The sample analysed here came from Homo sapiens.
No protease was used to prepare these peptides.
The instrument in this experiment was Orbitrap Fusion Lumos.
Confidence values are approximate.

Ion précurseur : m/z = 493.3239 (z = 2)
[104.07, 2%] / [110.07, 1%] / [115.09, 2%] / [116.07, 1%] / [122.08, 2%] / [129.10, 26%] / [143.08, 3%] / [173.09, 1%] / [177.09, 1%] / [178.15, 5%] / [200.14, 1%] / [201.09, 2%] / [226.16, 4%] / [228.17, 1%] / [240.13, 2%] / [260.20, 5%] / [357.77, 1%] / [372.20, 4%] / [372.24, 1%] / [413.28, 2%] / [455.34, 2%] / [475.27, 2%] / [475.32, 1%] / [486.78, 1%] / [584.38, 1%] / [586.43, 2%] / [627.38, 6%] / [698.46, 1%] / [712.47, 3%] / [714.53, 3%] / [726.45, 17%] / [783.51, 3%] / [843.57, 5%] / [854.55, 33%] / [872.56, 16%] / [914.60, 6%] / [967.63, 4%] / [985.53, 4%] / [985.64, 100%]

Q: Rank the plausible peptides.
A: AAEKKVVKI
ID confidence: very strong, 99%

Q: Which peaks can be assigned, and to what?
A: 260.20 y2, 586.43 y5, 714.53 y6, 357.77 y6^2, 843.57 y7, 914.60 y8, 143.08 b2, 627.38 b6, 726.45 b7, 854.55 b8, 413.28 y7-18^2, 115.09 a2, 698.46 a7, 985.64 parent, 455.34 internal-KKVV

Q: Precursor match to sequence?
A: Using the theoretical m/z of 493.3239, one obtains an error of +0.1 ppm.

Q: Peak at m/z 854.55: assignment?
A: For m/z 854.55, the assignment is b8: the first 8 residues (AAEKKVVK), charge 1+.